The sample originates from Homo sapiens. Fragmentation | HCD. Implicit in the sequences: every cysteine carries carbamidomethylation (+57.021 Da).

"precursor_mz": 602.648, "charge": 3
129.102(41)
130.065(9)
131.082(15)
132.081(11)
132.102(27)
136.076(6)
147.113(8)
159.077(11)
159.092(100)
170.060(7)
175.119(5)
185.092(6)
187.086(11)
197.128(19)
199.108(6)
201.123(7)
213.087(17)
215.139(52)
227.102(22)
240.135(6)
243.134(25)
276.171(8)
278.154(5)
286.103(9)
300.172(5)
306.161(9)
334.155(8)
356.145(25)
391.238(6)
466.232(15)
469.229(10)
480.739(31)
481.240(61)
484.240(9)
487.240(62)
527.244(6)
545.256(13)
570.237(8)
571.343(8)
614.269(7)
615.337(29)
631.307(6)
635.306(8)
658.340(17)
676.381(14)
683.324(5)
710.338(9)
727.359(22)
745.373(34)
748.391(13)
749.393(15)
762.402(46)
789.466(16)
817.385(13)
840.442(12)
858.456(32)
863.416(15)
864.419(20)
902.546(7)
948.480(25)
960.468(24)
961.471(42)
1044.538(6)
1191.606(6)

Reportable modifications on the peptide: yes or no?
The answer is no.

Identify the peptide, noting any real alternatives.
- SAEKEISLWFKPEEL, 0.99

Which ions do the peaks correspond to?
132.102 -> y1, 487.240 -> y4, 615.337 -> y5, 762.402 -> y6, 948.480 -> y7, 159.077 -> b2, 545.256 -> b5, 658.340 -> b6, 745.373 -> b7, 858.456 -> b8, 1044.538 -> b9, 1191.606 -> b10, 243.134 -> y2-H2O, 469.229 -> y4-H2O, 466.232 -> y7-NH3 2+, 527.244 -> b5-H2O, 727.359 -> b7-H2O, 840.442 -> b8-H2O, 131.082 -> a2, 199.108 -> int PE-CO, 201.123 -> int IS, 227.102 -> int PE, 276.171 -> int FK, 300.172 -> int LW, 306.161 -> int WF-CO, 334.155 -> int WF, 356.145 -> int PEE, 484.240 -> int KPEE, 159.092 -> immonium W

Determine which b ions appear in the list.
b2, b5, b6, b7, b8, b9 and b10.

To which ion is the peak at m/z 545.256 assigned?
The ion b5 accounts for m/z 545.256: the first 5 residues (SAEKE), charge 1+.

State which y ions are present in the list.
y1, y4, y5, y6 and y7.

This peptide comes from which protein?
Nucleoside diphosphate kinase B (NME2, P22392), residues 125 to 139.